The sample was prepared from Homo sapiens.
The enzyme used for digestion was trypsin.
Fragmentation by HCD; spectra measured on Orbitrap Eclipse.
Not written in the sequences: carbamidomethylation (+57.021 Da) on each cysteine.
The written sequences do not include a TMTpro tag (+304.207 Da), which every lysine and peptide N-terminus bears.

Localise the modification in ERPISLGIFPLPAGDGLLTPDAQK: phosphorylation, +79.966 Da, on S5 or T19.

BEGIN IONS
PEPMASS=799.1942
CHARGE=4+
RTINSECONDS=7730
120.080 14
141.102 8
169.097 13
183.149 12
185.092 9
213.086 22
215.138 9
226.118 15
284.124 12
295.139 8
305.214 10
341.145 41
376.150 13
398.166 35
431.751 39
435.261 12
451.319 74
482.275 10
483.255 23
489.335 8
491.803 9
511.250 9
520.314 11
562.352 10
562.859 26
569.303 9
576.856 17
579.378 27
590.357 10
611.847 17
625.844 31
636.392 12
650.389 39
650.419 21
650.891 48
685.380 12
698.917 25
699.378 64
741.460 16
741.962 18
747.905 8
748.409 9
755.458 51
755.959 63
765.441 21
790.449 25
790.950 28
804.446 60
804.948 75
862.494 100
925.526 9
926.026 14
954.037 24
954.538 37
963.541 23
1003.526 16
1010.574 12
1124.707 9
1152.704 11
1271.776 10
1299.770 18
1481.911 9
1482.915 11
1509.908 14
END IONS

S5 carries the modification: ERPIS[+79.9663]LGIFPLPAGDGLLTPDAQK. What is seen for b8²⁺ at 625.844, b9²⁺ at 699.378 and b11²⁺ at 804.446 fits S5 and does not fit T19.

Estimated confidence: 99%
Assigned peaks:
862.494 → y5
804.948 → b11²⁺+i
451.319 → y1
699.378 → b9²⁺
755.959 → b11-H3PO4²⁺+i
804.446 → b11²⁺
755.458 → b11-H3PO4²⁺
650.891 → b9-H3PO4²⁺+i
341.145 → internal-PAGD
431.751 → y5²⁺
650.389 → b9-H3PO4²⁺
954.538 → b16-H3PO4²⁺+i
398.166 → internal-PAGDG
625.844 → b8²⁺
579.378 → y2
698.917 → b10-H3PO4²⁺
954.037 → b16-H3PO4²⁺
963.541 → y6
213.086 → internal-PD
765.441 → y4
650.419 → y3
1299.770 → b9-H3PO4
576.856 → b8-H3PO4²⁺
226.118 → internal-PAG
1509.908 → b11-H3PO4
120.080 → F immonium
926.026 → b15-H3PO4²⁺+i
169.097 → internal-PA
435.261 → b5-H3PO4²⁺
284.124 → internal-PDA
1010.574 → b17-H3PO4²⁺
520.314 → b7-H3PO4²⁺
1152.704 → b8-H3PO4
482.275 → y6²⁺
305.214 → cleaved tag
562.352 → y2-NH3
590.357 → b2
569.303 → b7²⁺
925.526 → b15-H3PO4²⁺
511.250 → internal-PAGDGL
748.409 → y4-NH3
215.138 → internal-LT
491.803 → b6-H3PO4²⁺
185.092 → internal-PD-CO
141.102 → internal-PA-CO
747.905 → b10²⁺